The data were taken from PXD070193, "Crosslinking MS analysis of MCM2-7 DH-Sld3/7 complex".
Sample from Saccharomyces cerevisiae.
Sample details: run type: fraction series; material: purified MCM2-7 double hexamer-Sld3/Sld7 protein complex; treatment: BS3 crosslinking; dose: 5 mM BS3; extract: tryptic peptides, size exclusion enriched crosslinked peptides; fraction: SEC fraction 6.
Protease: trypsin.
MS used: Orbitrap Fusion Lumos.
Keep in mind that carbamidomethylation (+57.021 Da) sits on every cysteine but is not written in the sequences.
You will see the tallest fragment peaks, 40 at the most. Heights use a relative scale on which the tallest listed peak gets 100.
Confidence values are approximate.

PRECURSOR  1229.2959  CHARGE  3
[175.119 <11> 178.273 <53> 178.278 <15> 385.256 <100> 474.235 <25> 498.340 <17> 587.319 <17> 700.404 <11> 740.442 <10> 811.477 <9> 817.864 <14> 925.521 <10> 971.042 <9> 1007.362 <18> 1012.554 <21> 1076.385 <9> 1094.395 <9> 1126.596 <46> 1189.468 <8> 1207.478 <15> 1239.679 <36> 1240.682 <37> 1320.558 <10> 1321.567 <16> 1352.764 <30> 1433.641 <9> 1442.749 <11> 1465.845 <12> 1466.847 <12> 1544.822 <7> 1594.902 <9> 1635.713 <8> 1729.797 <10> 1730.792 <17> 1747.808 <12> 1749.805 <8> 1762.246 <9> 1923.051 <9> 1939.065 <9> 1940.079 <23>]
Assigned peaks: y3 at 385.256, y10 at 1126.596, y11+i at 1240.682, y11 at 1239.679, y12 at 1352.764, int. PTFQ at 474.235, y9 at 1012.554, b9 at 1007.362, int. PTFQL at 587.319, y4 at 498.340, b16-NH3 at 1730.792, b12+i at 1321.567, b11 at 1207.478, y13+i at 1466.847, b16 at 1747.808, y13 at 1465.845, y1 at 175.119, int. PTFQLI at 700.404, y6 at 740.442, b12 at 1320.558, y8 at 925.521, b16-H2O at 1729.797, b13 at 1433.641, b10-H2O at 1076.385, b10 at 1094.395, y7 at 811.477, y17 at 1939.065, b11-H2O at 1189.468
Possible sequences:
- PENTSM[Oxidation]DTDSLLLNSLPTFQLILNSNANQIPLR - 98%
PTMs: oxidation on M6 | Monoisotopic mass: 3684.8669 Da | Error: -0.3 ppm | Matched intensity: 76% | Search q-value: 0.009 | Protein's organism: Saccharomyces cerevisiae | Precursor neutral mass: 3684.866 Da | Residues whose order the peaks leave open: P1-D9, N14-L16, P17-Q20, N28-Q29, P31-L32